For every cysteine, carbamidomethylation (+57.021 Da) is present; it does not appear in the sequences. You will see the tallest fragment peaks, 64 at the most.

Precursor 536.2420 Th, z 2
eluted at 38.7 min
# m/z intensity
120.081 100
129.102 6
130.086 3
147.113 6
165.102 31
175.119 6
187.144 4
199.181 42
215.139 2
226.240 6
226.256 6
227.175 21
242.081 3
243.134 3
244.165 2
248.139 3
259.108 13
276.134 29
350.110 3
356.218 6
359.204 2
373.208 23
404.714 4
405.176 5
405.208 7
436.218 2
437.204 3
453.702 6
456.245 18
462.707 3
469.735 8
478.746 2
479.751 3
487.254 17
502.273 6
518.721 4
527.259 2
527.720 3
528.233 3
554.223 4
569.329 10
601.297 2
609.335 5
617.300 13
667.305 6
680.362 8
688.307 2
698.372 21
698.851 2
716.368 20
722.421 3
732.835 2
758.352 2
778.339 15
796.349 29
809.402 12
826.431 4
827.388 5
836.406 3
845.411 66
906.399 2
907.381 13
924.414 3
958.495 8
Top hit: FQELT(ph)PEK (99%)
Modifications: phosphorylation on T5; Formula: C45H71N10O18P; Precursor mass error: +0.8 ppm
Interpreted peaks: {"120.081": "immonium F", "796.349": "y6", "276.134": "b2", "373.208": "y3", "698.372": "y6-H3PO4", "456.245": "y4-H3PO4", "487.254": "p-H3PO4^2+", "778.339": "y6-H2O", "907.381": "y7-NH3", "259.108": "b2-NH3", "569.329": "y5-H3PO4", "667.305": "y5", "147.113": "y1", "453.702": "y7-H2O^2+", "129.102": "y1-H2O", "405.176": "b3", "827.388": "b7-H3PO4", "826.431": "y7-H3PO4", "554.223": "y4", "243.134": "int(EL)", "462.707": "y7^2+", "924.414": "y7", "248.139": "a2", "130.086": "y1-NH3", "906.399": "y7-H2O", "601.297": "b5-H3PO4", "215.139": "int(EL-CO)"}
Likely co-fragmented peptide: IIEVDNNVR [z=2] - y1 175.119, b2 227.175, b3 356.218, y4 502.273, y5 617.300, y6 716.368, y7 845.411, y8 958.495

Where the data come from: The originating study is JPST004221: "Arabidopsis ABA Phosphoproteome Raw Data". The sample comes from Arabidopsis thaliana. The sample: strain: Col-0; genotype: wild type; material: root; treatment: abscisic acid (ABA); dose: 50 µM; time: 0 min; extract: phosphopeptide enrichment (HAMMOC). Proteolysis: trypsin. Measured on Q Exactive (HCD).